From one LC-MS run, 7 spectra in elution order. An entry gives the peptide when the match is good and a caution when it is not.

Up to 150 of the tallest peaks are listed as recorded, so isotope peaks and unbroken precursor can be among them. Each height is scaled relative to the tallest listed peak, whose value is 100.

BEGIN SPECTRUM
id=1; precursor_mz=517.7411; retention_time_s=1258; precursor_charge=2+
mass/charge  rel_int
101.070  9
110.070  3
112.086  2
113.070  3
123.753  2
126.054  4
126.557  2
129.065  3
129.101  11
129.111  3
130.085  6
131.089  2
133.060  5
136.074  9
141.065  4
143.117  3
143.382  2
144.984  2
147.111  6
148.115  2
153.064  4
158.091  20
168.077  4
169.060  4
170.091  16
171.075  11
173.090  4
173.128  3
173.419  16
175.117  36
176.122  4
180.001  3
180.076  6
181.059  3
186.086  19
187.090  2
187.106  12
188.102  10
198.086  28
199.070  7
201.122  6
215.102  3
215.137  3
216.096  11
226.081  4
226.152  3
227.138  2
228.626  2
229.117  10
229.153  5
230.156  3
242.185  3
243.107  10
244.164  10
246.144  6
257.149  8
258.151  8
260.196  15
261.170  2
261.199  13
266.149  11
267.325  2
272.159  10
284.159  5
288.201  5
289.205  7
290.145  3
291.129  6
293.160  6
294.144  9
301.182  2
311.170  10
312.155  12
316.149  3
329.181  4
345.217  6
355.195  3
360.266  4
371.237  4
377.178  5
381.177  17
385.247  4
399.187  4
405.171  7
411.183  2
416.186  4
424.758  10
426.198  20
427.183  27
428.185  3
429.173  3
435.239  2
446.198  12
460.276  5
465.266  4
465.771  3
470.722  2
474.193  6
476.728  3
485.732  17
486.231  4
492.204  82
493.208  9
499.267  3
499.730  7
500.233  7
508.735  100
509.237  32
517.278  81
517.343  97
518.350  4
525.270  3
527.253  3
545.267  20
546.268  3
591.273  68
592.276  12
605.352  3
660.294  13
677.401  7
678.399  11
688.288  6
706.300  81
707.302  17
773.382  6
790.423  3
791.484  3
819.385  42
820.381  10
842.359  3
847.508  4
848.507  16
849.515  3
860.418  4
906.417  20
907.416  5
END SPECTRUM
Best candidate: QSLDVSS[+27.9949]DR
Probability correct: 45%
Other candidates: QSLDVS[+27.9949]SDR (40%)
Neutral mass: 1033.468 Da
Identified fragments for the first candidate:
101.070 → a1
112.086 → immonium R-NH3
158.091 → y1-NH3
173.128 → internal-SL-CO
175.117 → y1
176.122 → y1 M+1
187.106 → internal-VS
188.102 → a2
198.086 → b2-H2O
199.070 → b2-NH3
201.122 → internal-SL
215.102 → internal-DV
216.096 → b2
229.117 → internal-LD
290.145 → y2
301.182 → a3
311.170 → b3-H2O
312.155 → b3-NH3
316.149 → internal-SLD
329.181 → b3
405.171 → y3
426.198 → b4-H2O
427.183 → b4-NH3
428.185 → b4-NH3 M+1
474.193 → y4-H2O
492.204 → y4
493.208 → y4 M+1
508.735 → parent-H2O++
509.237 → parent-H2O++ M+1
525.270 → b5-H2O
591.273 → y5
592.276 → y5 M+1
688.288 → y6-H2O
706.300 → y6
707.302 → y6 M+1
819.385 → y7
820.381 → y7 M+1
842.359 → b8-H2O
906.417 → y8
907.416 → y8 M+1

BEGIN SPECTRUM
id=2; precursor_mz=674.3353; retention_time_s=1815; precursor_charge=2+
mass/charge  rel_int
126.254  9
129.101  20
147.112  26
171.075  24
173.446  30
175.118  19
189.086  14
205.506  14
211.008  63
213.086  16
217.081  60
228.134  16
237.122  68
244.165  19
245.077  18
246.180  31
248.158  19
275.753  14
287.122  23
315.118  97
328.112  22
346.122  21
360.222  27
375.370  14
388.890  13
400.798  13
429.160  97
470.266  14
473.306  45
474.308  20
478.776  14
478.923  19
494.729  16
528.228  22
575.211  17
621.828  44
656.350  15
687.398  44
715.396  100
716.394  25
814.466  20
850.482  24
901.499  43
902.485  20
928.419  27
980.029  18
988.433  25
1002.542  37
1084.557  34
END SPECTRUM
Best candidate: TDETSVPLTS[+27.9949]AAK
Probability correct: 50%
Other candidates: TDETSVPLT[+27.9949]SAAK (35%)
Neutral mass: 1346.656 Da
Identified fragments for the first candidate:
129.101 → y1-H2O
147.112 → y1
189.086 → a2
217.081 → b2
328.112 → b3-H2O
346.122 → b3
429.160 → b4-H2O
715.396 → y7
716.394 → y7 M+1
814.466 → y8
901.499 → y9
1002.542 → y10

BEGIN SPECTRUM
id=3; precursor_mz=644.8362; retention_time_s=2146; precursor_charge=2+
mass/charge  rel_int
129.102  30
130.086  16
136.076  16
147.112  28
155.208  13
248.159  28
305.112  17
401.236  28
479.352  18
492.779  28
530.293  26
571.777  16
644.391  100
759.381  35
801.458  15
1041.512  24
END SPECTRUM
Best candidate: [+27.9949]-FELGRQPANTK
Probability correct: 40%
Neutral mass: 1287.658 Da
Identified fragments:
129.102 → y1-H2O
130.086 → y1-NH3
147.112 → y1
248.159 → y2
305.112 → b2
492.779 → y9++
530.293 → y5
571.777 → b10++
759.381 → b6
1041.512 → b9

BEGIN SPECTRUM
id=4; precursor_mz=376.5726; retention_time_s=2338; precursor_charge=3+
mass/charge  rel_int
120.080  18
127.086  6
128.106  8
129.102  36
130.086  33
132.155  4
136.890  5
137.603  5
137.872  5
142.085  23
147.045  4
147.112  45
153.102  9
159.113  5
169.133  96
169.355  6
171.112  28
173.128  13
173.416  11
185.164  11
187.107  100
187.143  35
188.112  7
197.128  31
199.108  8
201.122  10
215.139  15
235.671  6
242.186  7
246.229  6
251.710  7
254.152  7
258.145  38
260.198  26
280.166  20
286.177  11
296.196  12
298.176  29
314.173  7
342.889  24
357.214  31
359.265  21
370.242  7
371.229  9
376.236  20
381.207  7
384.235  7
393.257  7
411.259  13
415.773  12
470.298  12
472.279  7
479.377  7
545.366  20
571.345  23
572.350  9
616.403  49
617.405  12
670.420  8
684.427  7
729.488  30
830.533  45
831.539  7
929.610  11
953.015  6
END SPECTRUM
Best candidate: TPVTLAK[+58.0055]VIK
Probability correct: 75%
Neutral mass: 1126.696 Da
Identified fragments:
129.102 → y1-H2O
130.086 → y1-NH3
147.112 → y1
171.112 → a2
199.108 → b2
242.186 → y2-H2O
260.198 → y2
280.166 → b3-H2O
286.177 → internal-TLA
298.176 → b3
342.889 → y9+++
357.214 → internal-AK[+58.0055]V
359.265 → y3
371.229 → internal-LAK[+58.0055]
381.207 → b4-H2O
411.259 → internal-PVTL
415.773 → y7++
470.298 → internal-LAK[+58.0055]V
472.279 → internal-TLAK[+58.0055]
545.366 → y4
616.403 → y5
617.405 → y5 M+1
729.488 → y6
830.533 → y7
831.539 → y7 M+1
929.610 → y8

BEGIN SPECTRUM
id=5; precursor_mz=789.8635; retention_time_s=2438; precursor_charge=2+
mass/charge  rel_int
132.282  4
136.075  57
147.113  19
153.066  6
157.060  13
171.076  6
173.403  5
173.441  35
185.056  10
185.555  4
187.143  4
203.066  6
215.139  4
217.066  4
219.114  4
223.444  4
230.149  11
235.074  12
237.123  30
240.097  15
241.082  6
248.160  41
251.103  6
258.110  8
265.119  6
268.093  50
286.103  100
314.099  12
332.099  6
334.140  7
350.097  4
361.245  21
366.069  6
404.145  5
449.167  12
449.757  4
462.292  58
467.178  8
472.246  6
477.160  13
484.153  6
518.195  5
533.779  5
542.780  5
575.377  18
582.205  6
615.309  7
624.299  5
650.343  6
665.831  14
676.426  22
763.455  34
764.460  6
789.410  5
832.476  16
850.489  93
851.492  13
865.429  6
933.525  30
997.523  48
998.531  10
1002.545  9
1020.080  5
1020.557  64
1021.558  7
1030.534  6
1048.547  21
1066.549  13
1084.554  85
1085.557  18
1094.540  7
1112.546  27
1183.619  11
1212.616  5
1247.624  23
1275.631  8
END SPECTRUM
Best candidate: DSTYS[+27.9949]M[+15.9949]SSTLTLTK
Probability correct: 55%
Other candidates: DST[+27.9949]YSM[+15.9949]SSTLTLTK (30%)
Neutral mass: 1577.712 Da
Identified fragments for the first candidate:
136.075 → immonium Y
147.113 → y1
185.056 → b2-H2O
187.143 → internal-TL-CO
203.066 → b2
215.139 → internal-TL
217.066 → internal-M[+15.9949]S-H2O
230.149 → y2-H2O
235.074 → internal-M[+15.9949]S
237.123 → internal-TY-CO
248.160 → y2
265.119 → internal-TY
286.103 → b3-H2O
361.245 → y3
449.167 → b4-H2O
462.292 → y4
467.178 → b4
575.377 → y5
582.205 → b5
676.426 → y6
763.455 → y7
764.460 → y7 M+1
832.476 → y8-H2O
850.489 → y8
851.492 → y8 M+1
933.525 → y9-CH4SO
997.523 → y9
998.531 → y9 M+1
1048.547 → y10-CH4SO
1094.540 → y10-H2O
1112.546 → y10

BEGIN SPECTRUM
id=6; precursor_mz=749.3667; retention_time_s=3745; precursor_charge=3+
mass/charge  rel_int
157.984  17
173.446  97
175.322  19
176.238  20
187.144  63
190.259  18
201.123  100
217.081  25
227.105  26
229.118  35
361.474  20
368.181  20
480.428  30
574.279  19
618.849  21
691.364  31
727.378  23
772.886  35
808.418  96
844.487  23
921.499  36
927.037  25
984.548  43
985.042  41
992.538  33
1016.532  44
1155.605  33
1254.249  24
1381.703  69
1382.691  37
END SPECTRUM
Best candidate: DLSEASVYPEYALPK[+58.0055]TYNK
Probability correct: 35%
Neutral mass: 2245.078 Da
Identified fragments:
201.123 → a2
217.081 → internal-SE
229.118 → b2
772.886 → y12++
808.418 → y6
921.499 → y7
992.538 → y8
1155.605 → y9
1381.703 → y11

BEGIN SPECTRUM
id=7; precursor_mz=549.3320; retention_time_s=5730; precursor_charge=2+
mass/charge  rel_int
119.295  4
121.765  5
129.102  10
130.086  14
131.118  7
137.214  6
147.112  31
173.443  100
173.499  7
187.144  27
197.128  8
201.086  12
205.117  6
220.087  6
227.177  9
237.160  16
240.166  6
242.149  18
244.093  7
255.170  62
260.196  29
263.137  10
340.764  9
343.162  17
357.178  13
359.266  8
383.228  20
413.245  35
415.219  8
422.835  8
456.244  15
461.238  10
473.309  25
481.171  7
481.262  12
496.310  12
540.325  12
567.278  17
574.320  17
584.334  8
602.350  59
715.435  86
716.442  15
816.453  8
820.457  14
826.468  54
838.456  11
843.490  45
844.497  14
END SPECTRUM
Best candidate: [+27.9949]-ILQLENVLK
Probability correct: 85%
Share of listed intensity explained: 69%; Neutral mass: 1096.649 Da
Identified fragments:
129.102 → y1-H2O
130.086 → y1-NH3
147.112 → y1
227.177 → a2
237.160 → y4++
242.149 → internal-LQ
244.093 → internal-EN
255.170 → b2
260.196 → y2
343.162 → internal-ENV
357.178 → internal-LEN
359.266 → y3
383.228 → b3
413.245 → y7-H2O++
456.244 → internal-LENV
473.309 → y4
496.310 → b4
540.325 → parent-H2O++
584.334 → y5-H2O
602.350 → y5
715.435 → y6
716.442 → y6 M+1
820.457 → b7-H2O
826.468 → y7-NH3
838.456 → b7
843.490 → y7
844.497 → y7 M+1

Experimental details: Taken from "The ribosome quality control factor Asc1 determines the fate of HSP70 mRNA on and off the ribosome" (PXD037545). Species sampled: Saccharomyces cerevisiae. Asc1-3xFLAG yeast in YPD at 25°C, heat shocked 1 h at 42°C; glass-bead lysis; anti-FLAG M2 bead IP; in-gel trypsin digest; C18 nanoLC with 2-35% acetonitrile gradient; Orbitrap Fusion MS/MS. Recorded for this sample: strain: BY4741; material: cell lysate; genotype: Asc1-3xFLAG tagged; treatment: heat shock 42°C; time: 1 h; medium: YPD; extract: anti-FLAG immunoprecipitation. Digestion was done with trypsin. Mass spectrometer used: Orbitrap Fusion.